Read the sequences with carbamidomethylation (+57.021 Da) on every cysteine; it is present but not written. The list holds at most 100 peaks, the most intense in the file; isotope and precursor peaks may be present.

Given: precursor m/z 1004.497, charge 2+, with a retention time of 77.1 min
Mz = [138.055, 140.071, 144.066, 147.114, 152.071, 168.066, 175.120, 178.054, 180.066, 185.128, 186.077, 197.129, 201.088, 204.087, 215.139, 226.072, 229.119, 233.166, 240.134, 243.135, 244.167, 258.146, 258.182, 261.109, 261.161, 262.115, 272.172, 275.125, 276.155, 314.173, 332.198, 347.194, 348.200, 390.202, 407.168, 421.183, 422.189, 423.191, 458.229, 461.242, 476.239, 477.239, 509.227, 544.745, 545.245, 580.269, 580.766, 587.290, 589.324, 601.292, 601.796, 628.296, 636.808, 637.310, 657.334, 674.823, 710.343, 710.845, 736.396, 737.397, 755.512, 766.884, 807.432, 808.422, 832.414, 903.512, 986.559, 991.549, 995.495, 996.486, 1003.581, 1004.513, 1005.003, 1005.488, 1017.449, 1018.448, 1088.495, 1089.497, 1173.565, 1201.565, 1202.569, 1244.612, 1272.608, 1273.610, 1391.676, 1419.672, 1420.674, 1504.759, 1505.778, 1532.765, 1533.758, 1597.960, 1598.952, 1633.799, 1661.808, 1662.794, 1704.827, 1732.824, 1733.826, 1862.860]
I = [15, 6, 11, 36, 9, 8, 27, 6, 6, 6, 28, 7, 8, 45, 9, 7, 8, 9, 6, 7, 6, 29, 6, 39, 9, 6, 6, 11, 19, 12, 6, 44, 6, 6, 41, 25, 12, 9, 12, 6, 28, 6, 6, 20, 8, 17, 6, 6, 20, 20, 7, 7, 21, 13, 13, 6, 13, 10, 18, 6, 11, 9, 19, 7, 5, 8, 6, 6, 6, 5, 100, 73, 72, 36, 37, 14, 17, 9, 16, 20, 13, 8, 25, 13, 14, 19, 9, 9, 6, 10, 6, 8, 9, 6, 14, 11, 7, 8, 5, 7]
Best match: RKNEEMNDAIAFLEAEK
How sure: confident, 99%
Modifications: none | Elemental formula: C85H138N24O30S | Intensity explained: 49% | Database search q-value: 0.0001 | From protein: Uncharacterized protein (KsCSTR_14590, Q1Q1C8) | Protein's organism: Kuenenia stuttgartiensis | Neutral mass: 2006.979 Da | Residues whose order the peaks leave open: R1-E5, M6-D8
Assigned peaks: y1 at 147.114, y2 at 276.155, y3 at 347.194, y4 at 476.239, y5 at 589.324, y6 at 736.396, y7 at 807.432, y9 at 991.549, b5 at 657.334, b8 at 1017.449, b8++ at 509.227, b9 at 1088.495, b9++ at 544.745, b10 at 1201.565, b10++ at 601.292, b11 at 1272.608, b11++ at 636.808, b12 at 1419.672, b12++ at 710.343, b13 at 1532.765, b13++ at 766.884, b14 at 1661.808, b15 at 1732.824, y2-H2O at 258.146, y4-H2O at 458.229, b11-NH3++ at 628.296, a11 at 1244.612, a12 at 1391.676, a13 at 1504.759, precursor-H2O++ at 995.495, int AI at 185.128, int EA at 201.088, int LE-CO at 215.139, int FL-CO at 233.166, int LE at 243.135, int FL at 261.161, int LEA at 314.173, int IAF at 332.198, int FLE at 390.202, int AFLE at 461.242, y3 iso1 at 348.200, y4 iso1 at 477.239, b9++ iso1 at 545.245, b10++ iso1 at 601.796, b11++ iso1 at 637.310, b12++ iso1 at 710.845, y6 iso1 at 737.397, b8 iso1 at 1018.448, b9 iso1 at 1089.497, b10 iso1 at 1202.569, b11 iso1 at 1273.610, b12 iso1 at 1420.674, b13 iso1 at 1533.758, b15 iso1 at 1733.826

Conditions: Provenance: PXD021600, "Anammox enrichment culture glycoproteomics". The study covers Candidatus Kuenenia stuttgartensis and Candidatus Brocadia sapporoensis. The sample: material: enrichment culture biomass. enzyme=trypsin. Fragmentation: HCD; instrument: Q Exactive.